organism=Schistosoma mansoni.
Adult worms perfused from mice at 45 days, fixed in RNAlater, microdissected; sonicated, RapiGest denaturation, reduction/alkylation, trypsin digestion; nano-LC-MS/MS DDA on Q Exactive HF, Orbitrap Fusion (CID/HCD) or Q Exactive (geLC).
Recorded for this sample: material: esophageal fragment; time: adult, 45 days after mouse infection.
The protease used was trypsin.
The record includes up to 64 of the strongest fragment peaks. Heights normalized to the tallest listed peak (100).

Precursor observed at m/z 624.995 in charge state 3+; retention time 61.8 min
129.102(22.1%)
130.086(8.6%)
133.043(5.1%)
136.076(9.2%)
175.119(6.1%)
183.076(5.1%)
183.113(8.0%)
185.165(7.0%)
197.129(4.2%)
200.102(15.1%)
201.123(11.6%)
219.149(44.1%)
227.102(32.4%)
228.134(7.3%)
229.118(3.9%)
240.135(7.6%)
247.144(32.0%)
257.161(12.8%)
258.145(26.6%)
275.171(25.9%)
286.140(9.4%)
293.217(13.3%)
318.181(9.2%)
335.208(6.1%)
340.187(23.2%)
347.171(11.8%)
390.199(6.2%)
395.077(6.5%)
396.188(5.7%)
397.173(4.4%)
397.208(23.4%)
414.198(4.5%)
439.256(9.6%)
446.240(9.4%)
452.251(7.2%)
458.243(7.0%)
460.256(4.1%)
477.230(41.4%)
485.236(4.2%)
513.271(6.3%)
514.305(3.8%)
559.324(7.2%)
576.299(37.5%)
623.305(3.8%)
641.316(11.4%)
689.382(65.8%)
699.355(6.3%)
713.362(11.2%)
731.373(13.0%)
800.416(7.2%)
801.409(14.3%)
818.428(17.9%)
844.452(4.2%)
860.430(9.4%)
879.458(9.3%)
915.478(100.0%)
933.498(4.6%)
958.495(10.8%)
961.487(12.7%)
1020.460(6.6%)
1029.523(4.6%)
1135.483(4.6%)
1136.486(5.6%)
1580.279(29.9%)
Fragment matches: 275.171 is y(2) +QK, 390.199 is y(3) +D, 477.230 is y(4) +S, 576.299 is y(5) +V, 689.382 is y(6) +L, 818.428 is y(7) +E, 915.478 is y(8) +P, 458.243 is y(8) 2+, 1029.523 is y(9) +N, 247.144 is b(2) +VF, 318.181 is b(3) +A, 446.240 is b(4) +Q, 559.324 is b(5) +L, 731.373 is b(7) +GD, 844.452 is b(8) +L, 958.495 is b(9) +N, 129.102 is y(1)-H2O, 130.086 is y(1)-NH3, 257.161 is y(2)-H2O, 258.145 is y(2)-NH3, 800.416 is y(7)-H2O, 713.362 is b(7)-H2O, 219.149 is a(2), 200.102 is int AQ, 201.123 is int DL-CO, 227.102 is int PE, 228.134 is int LN, 229.118 is int DL, 286.140 is int LGD, 340.187 is int PEL, 347.171 is int FAQ, 414.198 is int QLGD, 439.256 is int PELV, 460.256 is int FAQL, 641.316 is int PELVSD
Peptide candidates:
1. VFAQLGDLNPELVSDQK - 99%
Molecular formula: C83H133N21O28
Theoretical neutral mass: 1871.9629 Da
Cleavages seen: 13 of 16
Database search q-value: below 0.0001
Protein match: Eukaryotic translation initiation factor 2 subunit 2 (C4QPK4)
Location: 131-147
Protein's organism: Schistosoma mansoni